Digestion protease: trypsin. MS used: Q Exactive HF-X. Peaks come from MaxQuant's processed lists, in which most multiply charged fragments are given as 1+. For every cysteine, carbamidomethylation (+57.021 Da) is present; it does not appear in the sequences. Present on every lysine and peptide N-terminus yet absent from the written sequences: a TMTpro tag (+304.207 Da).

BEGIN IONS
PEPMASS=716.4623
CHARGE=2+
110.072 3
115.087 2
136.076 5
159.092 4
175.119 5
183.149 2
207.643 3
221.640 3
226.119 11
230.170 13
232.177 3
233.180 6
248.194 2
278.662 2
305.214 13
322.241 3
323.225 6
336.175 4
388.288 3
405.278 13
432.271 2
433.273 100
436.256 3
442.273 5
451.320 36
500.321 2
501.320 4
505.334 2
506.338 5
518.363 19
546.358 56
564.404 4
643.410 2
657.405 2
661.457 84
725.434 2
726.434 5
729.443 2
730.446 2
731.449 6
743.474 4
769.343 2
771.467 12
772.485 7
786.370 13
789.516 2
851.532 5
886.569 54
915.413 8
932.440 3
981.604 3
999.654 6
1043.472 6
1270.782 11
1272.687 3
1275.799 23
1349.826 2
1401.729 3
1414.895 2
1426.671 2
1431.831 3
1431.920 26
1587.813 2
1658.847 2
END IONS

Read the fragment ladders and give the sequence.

The precursor at m/z 716.4623 with charge 2+ has a neutral mass of 1430.910 Da.

y ions, from the C-terminus, starting at water plus a proton (19.018):
y1 451.320: +432.302 = K(+304.21)
y2 564.404: +113.084 = L/I
y3 661.457: +97.053 = P
y4 789.516: +128.059 = Q
y5 886.569: +97.053 = P
y6 999.654: +113.085 = L/I
MH+ exceeds the last y ion by 432.26, corresponding to Q with the terminal +304.21

b-ion series, N-terminus onward, starting at 1.007 (a proton):
b1 433.273: +432.266 = Q with the terminal +304.21
b2 546.358: +113.085 = L/I
b3 643.410: +97.052 = P
b4 771.467: +128.057 = Q
b6 981.604: +210.137 = a mass that would fit L/I + P
Taking water and the last b ion from MH+ leaves 432.30 = K(+304.21)

Matched peptide: QIPQPIK. Calculated mass: 1430.911 Da. The steps do not tell L from I, so the letters chosen there are not shown by the ladders.

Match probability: 99%
Peak annotations:
m/z 226.12: internal-PQ
m/z 305.21: intact tag
m/z 405.28: a1
m/z 433.27: b1
m/z 436.26: internal-IPQP
m/z 451.32: y1
m/z 518.36: a2
m/z 546.36: b2
m/z 564.40: y2
m/z 643.41: b3
m/z 661.46: y3
m/z 743.47: a4
m/z 771.47: b4
m/z 772.49: y4-NH3
m/z 789.52: y4
m/z 886.57: y5
m/z 981.60: b6
m/z 999.65: y6
m/z 1431.92: parent